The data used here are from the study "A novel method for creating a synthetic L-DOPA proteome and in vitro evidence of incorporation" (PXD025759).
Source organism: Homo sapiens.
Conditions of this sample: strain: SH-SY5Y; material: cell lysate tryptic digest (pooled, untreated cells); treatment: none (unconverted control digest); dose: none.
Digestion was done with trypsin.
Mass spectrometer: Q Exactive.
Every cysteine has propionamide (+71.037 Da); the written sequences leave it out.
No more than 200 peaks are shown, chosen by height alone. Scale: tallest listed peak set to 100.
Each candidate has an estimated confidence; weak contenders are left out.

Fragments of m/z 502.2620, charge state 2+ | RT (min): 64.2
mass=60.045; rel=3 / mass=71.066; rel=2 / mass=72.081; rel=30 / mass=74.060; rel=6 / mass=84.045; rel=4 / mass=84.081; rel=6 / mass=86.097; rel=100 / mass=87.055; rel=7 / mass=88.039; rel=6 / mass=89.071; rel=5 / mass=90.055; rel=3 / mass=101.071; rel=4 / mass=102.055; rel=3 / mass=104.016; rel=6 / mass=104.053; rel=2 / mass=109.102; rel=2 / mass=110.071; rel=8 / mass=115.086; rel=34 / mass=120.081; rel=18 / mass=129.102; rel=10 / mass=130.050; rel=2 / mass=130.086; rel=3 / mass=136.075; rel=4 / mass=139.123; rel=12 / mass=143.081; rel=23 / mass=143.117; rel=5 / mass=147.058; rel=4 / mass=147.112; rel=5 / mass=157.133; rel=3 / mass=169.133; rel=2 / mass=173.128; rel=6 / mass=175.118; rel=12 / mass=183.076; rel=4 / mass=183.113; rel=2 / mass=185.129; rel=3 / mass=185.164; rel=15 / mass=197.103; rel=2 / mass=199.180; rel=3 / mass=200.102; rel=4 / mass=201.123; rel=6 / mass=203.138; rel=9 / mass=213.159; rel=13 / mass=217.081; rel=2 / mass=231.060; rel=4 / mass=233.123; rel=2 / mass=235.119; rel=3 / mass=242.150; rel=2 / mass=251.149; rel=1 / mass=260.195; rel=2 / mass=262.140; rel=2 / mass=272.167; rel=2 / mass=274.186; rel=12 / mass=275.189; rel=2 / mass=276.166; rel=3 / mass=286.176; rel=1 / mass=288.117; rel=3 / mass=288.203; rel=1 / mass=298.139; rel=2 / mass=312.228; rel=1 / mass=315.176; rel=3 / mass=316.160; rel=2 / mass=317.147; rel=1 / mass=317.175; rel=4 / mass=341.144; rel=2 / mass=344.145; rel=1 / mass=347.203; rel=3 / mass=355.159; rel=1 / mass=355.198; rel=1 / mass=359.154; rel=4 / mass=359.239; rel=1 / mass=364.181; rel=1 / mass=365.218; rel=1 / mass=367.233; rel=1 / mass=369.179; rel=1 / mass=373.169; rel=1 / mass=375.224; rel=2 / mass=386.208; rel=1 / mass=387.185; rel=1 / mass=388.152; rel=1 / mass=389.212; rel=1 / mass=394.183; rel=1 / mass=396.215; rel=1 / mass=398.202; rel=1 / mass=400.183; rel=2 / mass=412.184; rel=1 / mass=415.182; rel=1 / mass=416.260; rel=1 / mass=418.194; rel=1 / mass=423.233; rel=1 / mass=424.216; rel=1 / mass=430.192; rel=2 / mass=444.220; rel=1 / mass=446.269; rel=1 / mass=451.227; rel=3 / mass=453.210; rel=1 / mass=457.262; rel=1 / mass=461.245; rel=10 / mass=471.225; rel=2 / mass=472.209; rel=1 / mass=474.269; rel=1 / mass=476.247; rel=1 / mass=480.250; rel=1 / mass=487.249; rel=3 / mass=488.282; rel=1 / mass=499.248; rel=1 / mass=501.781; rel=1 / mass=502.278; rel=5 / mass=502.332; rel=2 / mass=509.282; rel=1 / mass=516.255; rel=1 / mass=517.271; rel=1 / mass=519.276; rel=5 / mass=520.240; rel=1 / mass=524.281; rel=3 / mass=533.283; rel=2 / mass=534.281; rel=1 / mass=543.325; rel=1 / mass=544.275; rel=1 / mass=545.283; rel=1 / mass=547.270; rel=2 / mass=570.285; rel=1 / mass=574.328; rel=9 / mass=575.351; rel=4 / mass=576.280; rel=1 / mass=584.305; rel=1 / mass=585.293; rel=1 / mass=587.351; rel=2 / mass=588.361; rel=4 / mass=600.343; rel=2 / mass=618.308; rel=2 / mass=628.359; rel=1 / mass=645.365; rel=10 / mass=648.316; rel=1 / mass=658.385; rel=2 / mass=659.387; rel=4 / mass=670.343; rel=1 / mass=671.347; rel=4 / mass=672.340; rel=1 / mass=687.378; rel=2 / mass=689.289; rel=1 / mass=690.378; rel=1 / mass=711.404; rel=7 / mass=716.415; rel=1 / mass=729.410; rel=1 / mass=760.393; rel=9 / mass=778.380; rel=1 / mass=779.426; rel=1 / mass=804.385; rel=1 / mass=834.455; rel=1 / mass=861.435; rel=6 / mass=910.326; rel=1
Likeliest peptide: (carb)-VTDALNATR [very likely]
PTMs: carbamylation on the N-terminus
Molecular formula: C40H70N14O16
Share of listed intensity explained: 47%
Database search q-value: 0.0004
Peak annotations:
m/z 175.118: y1+
m/z 276.166: y2+
m/z 347.203: y3+
m/z 461.245: y4+
m/z 574.328: y5+
m/z 645.365: y6+
m/z 760.393: y7+
m/z 861.435: y8+
m/z 143.081: b1+
m/z 359.154: b3+
m/z 430.192: b4+
m/z 444.220: y4-NH3+
m/z 341.144: b3-H2O+
m/z 412.184: b4-H2O+
m/z 115.086: a1+
m/z 157.133: internal AL-CO
m/z 185.129: internal AL
m/z 217.081: internal TD
m/z 288.117: internal TDA
m/z 72.081: Imm-V
m/z 74.060: Imm-T
m/z 86.097: Imm-L/I
m/z 87.055: Imm-N
m/z 88.039: Imm-D